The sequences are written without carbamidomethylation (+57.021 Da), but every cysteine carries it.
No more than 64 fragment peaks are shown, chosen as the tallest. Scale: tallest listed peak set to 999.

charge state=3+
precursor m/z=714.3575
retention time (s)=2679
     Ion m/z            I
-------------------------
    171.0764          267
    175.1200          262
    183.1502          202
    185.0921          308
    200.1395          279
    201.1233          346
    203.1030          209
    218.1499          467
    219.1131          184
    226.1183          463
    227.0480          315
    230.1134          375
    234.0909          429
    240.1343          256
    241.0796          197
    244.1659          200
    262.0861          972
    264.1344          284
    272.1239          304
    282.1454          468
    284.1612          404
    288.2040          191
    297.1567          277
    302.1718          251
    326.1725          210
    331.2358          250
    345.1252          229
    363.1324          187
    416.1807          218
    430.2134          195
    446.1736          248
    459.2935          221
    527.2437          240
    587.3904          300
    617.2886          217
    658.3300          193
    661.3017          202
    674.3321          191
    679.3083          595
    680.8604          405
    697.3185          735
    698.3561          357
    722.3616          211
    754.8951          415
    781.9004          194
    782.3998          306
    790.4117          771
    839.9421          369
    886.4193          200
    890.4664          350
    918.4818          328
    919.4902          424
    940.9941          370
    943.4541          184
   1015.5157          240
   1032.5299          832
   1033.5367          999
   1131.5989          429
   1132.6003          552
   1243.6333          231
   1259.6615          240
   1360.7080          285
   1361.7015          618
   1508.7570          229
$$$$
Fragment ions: y2 at 218.1499 | y3 at 331.2358 | y5 at 459.2935 | y6 at 587.3904 | y9 at 918.4818 | y10 at 1032.5299 | y11 at 1131.5989 | y12 at 1259.6615 | y13 at 1360.7080 | y13(2+) at 680.8604 | b2 at 262.0861 | b3 at 363.1324 | y2-18 at 200.1395 | y2-17 at 201.1233 | y10-17 at 1015.5157 | b3-18 at 345.1252 | b4-18 at 446.1736 | a2 at 234.0909 | int. TTV-18 at 284.1612 | int. TTV at 302.1718 | y10 isotope at 1033.5367 | y11 isotope at 1132.6003
Putative IDs:
* TCTTVAFTQVNSEDKGALAK | 0.99
Modified residues: only the fixed ones
Precursor error: +1.7 ppm
Explained intensity: 41%
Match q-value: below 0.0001
Protein match: Large ribosomal subunit protein eL8 (Rpl7a, P12970)
Residues the ladder does not order: T1-C2, T4-F7, S12-D14, G16-A17, A19-K20

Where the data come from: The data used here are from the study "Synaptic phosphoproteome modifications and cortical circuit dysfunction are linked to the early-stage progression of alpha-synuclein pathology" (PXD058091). Sample source (organism): Mus musculus. Sample conditions: strain: C57; material: sensorimotor cortex homogenate; treatment: monomeric alpha-synuclein (control); time: 3 months post-injection; extract: phosphopeptide enrichment (PolyMAC). The protease used was trypsin. Recorded with HCD fragmentation (instrument: Orbitrap Fusion Lumos).